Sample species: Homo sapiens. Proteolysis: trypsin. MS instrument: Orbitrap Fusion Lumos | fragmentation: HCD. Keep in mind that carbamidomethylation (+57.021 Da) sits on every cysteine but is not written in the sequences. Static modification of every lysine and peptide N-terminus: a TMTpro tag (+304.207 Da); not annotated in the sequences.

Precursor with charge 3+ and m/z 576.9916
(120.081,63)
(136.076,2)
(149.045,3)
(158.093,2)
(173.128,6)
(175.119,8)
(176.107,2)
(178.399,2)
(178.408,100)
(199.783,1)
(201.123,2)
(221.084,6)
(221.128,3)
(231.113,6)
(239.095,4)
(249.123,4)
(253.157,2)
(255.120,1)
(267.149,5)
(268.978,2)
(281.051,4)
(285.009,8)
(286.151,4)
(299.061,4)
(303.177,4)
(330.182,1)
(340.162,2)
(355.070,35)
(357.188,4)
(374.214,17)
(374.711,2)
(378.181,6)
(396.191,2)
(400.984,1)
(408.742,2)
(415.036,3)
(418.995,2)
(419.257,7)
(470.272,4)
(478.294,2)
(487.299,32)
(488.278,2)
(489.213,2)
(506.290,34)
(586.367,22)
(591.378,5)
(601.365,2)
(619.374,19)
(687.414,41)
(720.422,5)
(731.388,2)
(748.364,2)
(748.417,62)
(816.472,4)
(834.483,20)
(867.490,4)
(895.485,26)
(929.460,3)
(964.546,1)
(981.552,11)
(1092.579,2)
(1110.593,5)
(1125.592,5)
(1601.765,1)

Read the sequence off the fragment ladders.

The precursor is at m/z 576.9916, its charge is 3+, and its neutral mass is 1727.953 Da.

y-ion ladder, read starting at the C-terminus, from H2O plus a proton (19.018):
y1 175.119: +156.101 = R
y2 303.177: +128.058 = Q
y3 374.214: +71.037 = A
y4 487.299: +113.085 = L/I
y5 586.367: +99.068 = V
y6 687.414: +101.047 = T
y7 834.483: +147.069 = F
y8 981.552: +147.069 = F
y9 1110.593: +129.041 = E
Gap between the last y ion and the whole peptide (MH+): 618.37 = a stretch of undetermined residues

b series, reading in from the N-terminus, initial value a proton (1.007):
b1 419.257: +418.250 = N with the terminal +304.21
b2 506.290: +87.033 = S
b3 619.374: +113.084 = L/I
b4 748.417: +129.043 = E
b5 895.485: +147.068 = F

Match = NSLEFFTVLAQR, mass (calc.) = 1727.953 Da. Caveat: nothing in these steps tells L from I.

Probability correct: 99%
Explained peaks: 175.119 -> y1; 303.177 -> y2; 374.214 -> y3; 487.299 -> y4; 586.367 -> y5; 687.414 -> y6; 834.483 -> y7; 981.552 -> y8; 1110.593 -> y9; 419.257 -> b1; 506.290 -> b2; 619.374 -> b3; 748.417 -> b4; 895.485 -> b5; 158.093 -> y1-NH3; 286.151 -> y2-NH3; 357.188 -> y3-NH3; 470.272 -> y4-NH3; 816.472 -> y7-H2O; 408.742 -> y7-H2O²⁺; 1092.579 -> y9-H2O; 488.278 -> b2-H2O; 601.365 -> b3-H2O; 731.388 -> b4-NH3; 1125.592 -> b7-H2O; 478.294 -> a2; 591.378 -> a3; 720.422 -> a4; 867.490 -> a5; 173.128 -> int. SL-CO; 201.123 -> int. SL; 221.128 -> int. FT-CO; 231.113 -> int. FT-H2O; 249.123 -> int. FT; 378.181 -> int. FFT-H2O; 396.191 -> int. FFT; 120.081 -> F immonium